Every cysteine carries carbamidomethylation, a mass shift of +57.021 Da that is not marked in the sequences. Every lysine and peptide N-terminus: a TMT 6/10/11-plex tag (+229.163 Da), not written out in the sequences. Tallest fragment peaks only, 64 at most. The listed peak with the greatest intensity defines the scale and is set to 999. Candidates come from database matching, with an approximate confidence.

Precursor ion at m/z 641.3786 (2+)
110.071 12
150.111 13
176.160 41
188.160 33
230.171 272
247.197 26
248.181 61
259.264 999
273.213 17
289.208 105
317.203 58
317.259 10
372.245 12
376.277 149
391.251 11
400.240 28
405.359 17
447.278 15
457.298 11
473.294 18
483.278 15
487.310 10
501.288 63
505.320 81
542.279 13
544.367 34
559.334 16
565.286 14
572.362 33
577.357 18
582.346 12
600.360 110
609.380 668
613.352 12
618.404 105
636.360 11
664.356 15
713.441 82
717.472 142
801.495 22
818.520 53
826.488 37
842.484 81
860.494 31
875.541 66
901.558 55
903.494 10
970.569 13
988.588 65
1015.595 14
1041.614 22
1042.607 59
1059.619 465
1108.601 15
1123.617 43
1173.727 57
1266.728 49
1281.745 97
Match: SM[+15.9949]TVLEK (0.99)
Mods: oxidation on M2
Elemental formula: C50[13C]8H102N10[15N]2O17S
Calculated mass: 1280.7416 Da
Matched intensity: 48%
Backbone bonds with an ion: 6 of 6
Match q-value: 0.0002
Protein match: Signal recognition particle protein (ffh, P37105)
Location: 382-388
Labelled peaks:
230.171,cleaved tag
289.208,a1
317.203,b1
376.277,y1
400.240,b2-CH4SO
483.278,y6++
487.310,y2-H2O
501.288,b3-CH4SO
505.320,y2
565.286,b3
600.360,b4-CH4SO
609.380,parent-CH4SO++
618.404,y3
636.360,a4
664.356,b4
713.441,b5-CH4SO
717.472,y4
801.495,y5-NH3
818.520,y5
842.484,b6-CH4SO
901.558,y6-CH4SO
1281.745,parent

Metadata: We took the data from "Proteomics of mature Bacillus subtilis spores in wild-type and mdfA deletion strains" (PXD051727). The origin of the sample is Bacillus subtilis PY79. The sample: strain: PY79; material: mature spores; extract: high pH reversed-phase peptide fraction; fraction: 4. Proteins were digested with trypsin. Data were collected on Orbitrap Fusion.